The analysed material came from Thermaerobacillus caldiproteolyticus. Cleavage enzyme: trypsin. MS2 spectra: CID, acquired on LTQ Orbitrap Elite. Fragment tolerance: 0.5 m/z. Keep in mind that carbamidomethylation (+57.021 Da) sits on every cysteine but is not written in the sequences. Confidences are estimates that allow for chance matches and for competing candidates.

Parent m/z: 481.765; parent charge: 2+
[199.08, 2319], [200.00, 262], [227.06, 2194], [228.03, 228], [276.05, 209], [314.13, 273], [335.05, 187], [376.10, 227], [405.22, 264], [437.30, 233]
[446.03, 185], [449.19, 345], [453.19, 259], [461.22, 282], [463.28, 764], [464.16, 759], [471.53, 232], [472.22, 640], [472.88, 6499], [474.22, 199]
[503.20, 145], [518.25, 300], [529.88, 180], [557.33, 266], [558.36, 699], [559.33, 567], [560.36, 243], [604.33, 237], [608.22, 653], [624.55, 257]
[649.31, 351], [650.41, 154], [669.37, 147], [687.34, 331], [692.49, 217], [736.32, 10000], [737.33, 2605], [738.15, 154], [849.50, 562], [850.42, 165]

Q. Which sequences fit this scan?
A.
1. ILSMLEEK (99%)

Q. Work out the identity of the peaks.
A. 199.08 a2+, 227.06 b2+, 276.05 y2+, 314.13 b3+, 405.22 y3+, 472.88 parent-H2O++, 518.25 y4+, 558.36 b5+, 649.31 y5+, 650.41 y5+ M+1, 669.37 b6-H2O+, 687.34 b6+, 736.32 y6+, 737.33 y6+ M+1, 849.50 y7+, 850.42 y7+ M+1

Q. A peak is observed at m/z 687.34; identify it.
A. Ion b6+ is the peak at m/z 687.34: the first 6 residues (ILSMLE), charge 1+.

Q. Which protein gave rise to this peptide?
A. Lipoprotein (HNR31_002449, A0A7V9Z7U3), residues 148 to 155.

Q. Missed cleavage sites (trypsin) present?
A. No site was missed.

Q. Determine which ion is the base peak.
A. m/z 736.32 is labelled y6+, which refers to the last 6 residues (SMLEEK), charge 1+.